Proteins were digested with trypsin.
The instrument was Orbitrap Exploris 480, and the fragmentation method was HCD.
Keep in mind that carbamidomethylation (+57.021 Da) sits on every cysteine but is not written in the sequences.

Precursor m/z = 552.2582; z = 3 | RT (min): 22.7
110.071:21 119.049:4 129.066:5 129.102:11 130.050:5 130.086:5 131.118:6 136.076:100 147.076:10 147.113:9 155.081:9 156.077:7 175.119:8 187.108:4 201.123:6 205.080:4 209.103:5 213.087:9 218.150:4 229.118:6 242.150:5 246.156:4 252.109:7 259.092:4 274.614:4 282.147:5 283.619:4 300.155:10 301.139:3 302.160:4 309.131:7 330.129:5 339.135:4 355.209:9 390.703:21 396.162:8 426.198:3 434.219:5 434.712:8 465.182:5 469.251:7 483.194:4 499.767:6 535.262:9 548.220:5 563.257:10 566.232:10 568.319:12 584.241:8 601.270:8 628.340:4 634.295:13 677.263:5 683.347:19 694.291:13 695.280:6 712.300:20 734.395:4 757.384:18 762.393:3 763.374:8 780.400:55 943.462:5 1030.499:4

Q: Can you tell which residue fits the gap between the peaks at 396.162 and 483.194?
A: A residue mass of 87.032, that of serine (S), matches the observed gap of 87.032.

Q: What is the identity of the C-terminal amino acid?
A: Lysine (K).

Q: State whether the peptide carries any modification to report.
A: Modifications to report: none.

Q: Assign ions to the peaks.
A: 147.113 = y1 +K, 218.150 = y2 +A, 355.209 = y3 +H, 469.251 = y4 +N, 568.319 = y5 +V, 683.347 = y6 +D, 780.400 = y7 +P, 390.703 = y7(2+), 943.462 = y8 +Y, 309.131 = b3 +GNH, 396.162 = b4 +S, 483.194 = b5 +S, 584.241 = b6 +T, 712.300 = b7 +Q, 129.102 = y1-18, 130.086 = y1-17, 201.123 = y2-17, 762.393 = y7-18, 763.374 = y7-17, 465.182 = b5-18, 566.232 = b6-18, 283.619 = b6-18(2+), 694.291 = b7-18, 695.280 = b7-17, 209.103 = int HA, 213.087 = int PD, 252.109 = int NH, 426.198 = int PDVN, 563.257 = int PDVNH, 634.295 = int PDVNHA, 110.071 = H immonium, 136.076 = Y immonium

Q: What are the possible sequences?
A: GNHSSTQYPDVNHAK
Estimated confidence: very strong